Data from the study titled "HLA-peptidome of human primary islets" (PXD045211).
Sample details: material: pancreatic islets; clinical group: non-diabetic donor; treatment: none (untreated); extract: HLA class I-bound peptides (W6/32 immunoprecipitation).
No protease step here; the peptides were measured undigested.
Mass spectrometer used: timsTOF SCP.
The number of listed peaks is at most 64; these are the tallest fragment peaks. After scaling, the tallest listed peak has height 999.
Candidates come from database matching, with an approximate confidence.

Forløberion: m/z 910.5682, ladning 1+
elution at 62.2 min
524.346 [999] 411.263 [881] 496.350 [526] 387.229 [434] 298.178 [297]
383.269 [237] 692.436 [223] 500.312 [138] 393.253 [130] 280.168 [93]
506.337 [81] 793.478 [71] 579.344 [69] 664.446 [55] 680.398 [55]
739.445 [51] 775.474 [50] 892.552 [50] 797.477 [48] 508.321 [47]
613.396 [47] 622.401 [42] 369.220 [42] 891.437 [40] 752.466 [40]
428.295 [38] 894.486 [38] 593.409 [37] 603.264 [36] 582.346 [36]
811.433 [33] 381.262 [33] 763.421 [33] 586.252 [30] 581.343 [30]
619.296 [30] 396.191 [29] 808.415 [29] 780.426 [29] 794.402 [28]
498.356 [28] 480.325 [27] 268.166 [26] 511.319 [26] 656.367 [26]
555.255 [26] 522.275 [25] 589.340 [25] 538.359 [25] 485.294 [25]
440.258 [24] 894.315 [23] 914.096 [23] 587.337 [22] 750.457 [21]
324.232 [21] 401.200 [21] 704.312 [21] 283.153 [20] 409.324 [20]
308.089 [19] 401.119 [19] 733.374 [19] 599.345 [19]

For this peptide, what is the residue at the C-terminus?
V, valine.

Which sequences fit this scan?
IPSLLPATV
Confidence in the match: confident

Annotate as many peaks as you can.
| m/z | ion |
|---|---|
| 524.346 | b5 |
| 411.263 | b4 |
| 496.350 | a5 |
| 387.229 | y4 |
| 298.178 | b3 |
| 383.269 | a4 |
| 692.436 | b7 |
| 500.312 | y5 |
| 393.253 | b4-H2O |
| 506.337 | b5-H2O |
| 793.478 | b8 |
| 664.446 | a7 |
| 775.474 | b8-H2O |
| 892.552 | prec-H2O |
| 797.477 | y8 |
| 508.321 | internal PSLLP |
| 613.396 | y6 |
| 369.220 | y4-H2O |
| 324.232 | internal LLP |

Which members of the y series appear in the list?
y4, y5, y6 and y8.

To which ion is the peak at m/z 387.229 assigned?
m/z 387.229 corresponds to y4, i.e. the last 4 residues (PATV), charge 1+.

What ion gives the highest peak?
m/z 524.346 is assigned as b5, that is, the first 5 residues (IPSLL), charge 1+.